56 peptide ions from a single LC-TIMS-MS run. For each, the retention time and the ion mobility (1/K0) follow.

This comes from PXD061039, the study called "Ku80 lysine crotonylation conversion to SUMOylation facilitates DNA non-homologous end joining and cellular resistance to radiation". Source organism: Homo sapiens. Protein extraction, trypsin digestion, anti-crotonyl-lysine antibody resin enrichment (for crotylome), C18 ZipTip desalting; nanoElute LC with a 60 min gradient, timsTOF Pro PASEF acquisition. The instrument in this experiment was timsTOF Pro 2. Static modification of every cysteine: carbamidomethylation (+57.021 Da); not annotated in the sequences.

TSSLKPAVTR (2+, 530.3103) RT 5.1 min; 1/K0 = 0.919
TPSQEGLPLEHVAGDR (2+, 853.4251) RT 24.4 min; 1/K0 = 1.085
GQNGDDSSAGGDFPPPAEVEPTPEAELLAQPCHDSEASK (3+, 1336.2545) RT 54.0 min; 1/K0 = 1.133
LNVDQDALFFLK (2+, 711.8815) RT 72.7 min; 1/K0 = 0.997
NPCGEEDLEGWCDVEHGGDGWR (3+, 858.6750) RT 44.6 min; 1/K0 = 1.065
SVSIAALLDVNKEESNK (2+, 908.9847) RT 49.9 min; 1/K0 = 1.203
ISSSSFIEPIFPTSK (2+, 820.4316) RT 60.0 min; 1/K0 = 1.072
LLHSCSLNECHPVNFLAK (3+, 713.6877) RT 30.6 min; 1/K0 = 0.980
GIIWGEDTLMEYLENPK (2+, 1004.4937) RT 82.2 min; 1/K0 = 1.193
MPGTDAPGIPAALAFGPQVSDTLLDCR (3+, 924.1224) RT 80.9 min; 1/K0 = 1.141
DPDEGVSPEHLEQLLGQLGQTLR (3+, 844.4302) RT 84.2 min; 1/K0 = 0.947
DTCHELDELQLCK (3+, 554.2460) RT 33.2 min; 1/K0 = 0.825
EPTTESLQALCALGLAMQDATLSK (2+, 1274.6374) RT 83.0 min; 1/K0 = 1.317
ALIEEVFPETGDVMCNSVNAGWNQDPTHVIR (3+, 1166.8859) RT 75.2 min; 1/K0 = 1.123
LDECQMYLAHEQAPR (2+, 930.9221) RT 22.9 min; 1/K0 = 1.154
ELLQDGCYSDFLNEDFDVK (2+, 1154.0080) RT 72.4 min; 1/K0 = 1.263
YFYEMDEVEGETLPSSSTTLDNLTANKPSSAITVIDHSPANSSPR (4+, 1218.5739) RT 67.2 min; 1/K0 = 1.104
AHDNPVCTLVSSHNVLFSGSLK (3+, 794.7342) RT 53.3 min; 1/K0 = 0.999
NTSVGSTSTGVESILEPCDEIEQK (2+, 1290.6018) RT 51.0 min; 1/K0 = 1.293
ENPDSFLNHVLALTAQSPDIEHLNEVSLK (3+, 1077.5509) RT 80.1 min; 1/K0 = 1.094
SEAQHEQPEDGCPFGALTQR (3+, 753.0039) RT 27.1 min; 1/K0 = 0.885
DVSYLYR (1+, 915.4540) RT 22.9 min; 1/K0 = 1.226
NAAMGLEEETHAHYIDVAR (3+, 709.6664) RT 29.7 min; 1/K0 = 0.963
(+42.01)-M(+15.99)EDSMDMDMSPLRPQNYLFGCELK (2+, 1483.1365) RT 78.3 min; 1/K0 = 1.346
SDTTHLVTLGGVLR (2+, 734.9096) RT 40.8 min; 1/K0 = 1.031
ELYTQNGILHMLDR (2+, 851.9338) RT 53.9 min; 1/K0 = 1.146
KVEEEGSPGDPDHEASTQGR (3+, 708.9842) RT 5.5 min; 1/K0 = 0.870
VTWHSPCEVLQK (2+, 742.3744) RT 25.5 min; 1/K0 = 1.038
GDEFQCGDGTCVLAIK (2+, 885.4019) RT 41.6 min; 1/K0 = 1.102
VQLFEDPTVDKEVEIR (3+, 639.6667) RT 46.9 min; 1/K0 = 0.886
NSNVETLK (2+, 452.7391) RT 2.6 min; 1/K0 = 0.825
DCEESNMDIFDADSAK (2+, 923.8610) RT 42.3 min; 1/K0 = 1.117
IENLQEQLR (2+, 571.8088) RT 19.5 min; 1/K0 = 0.902
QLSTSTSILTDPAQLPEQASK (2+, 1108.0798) RT 51.2 min; 1/K0 = 1.246
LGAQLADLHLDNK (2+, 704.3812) RT 33.5 min; 1/K0 = 1.041
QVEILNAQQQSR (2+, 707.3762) RT 16.2 min; 1/K0 = 0.991
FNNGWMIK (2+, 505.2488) RT 30.9 min; 1/K0 = 0.854
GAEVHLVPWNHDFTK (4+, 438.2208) RT 34.5 min; 1/K0 = 0.811
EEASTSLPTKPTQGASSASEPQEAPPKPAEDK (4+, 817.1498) RT 15.9 min; 1/K0 = 0.994
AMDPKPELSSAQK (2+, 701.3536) RT 8.5 min; 1/K0 = 0.987
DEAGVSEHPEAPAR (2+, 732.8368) RT 7.0 min; 1/K0 = 1.009
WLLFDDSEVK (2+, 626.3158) RT 62.6 min; 1/K0 = 0.944
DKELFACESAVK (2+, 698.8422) RT 19.2 min; 1/K0 = 0.999
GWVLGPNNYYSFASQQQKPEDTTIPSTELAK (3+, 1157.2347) RT 61.5 min; 1/K0 = 1.104
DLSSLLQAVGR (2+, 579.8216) RT 69.5 min; 1/K0 = 0.897
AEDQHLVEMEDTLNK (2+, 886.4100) RT 29.2 min; 1/K0 = 1.111
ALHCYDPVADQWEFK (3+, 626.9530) RT 42.7 min; 1/K0 = 0.844
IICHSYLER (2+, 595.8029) RT 9.3 min; 1/K0 = 0.956
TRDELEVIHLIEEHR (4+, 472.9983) RT 41.3 min; 1/K0 = 0.764
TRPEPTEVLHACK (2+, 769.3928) RT 8.6 min; 1/K0 = 1.033
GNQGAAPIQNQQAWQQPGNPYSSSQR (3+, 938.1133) RT 29.6 min; 1/K0 = 0.963
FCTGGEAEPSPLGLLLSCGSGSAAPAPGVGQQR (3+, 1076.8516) RT 76.0 min; 1/K0 = 1.089
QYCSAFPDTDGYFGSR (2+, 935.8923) RT 44.7 min; 1/K0 = 1.134
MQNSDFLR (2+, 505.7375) RT 16.5 min; 1/K0 = 0.859
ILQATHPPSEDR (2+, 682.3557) RT 7.0 min; 1/K0 = 1.009
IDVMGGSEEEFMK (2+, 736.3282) RT 44.0 min; 1/K0 = 1.036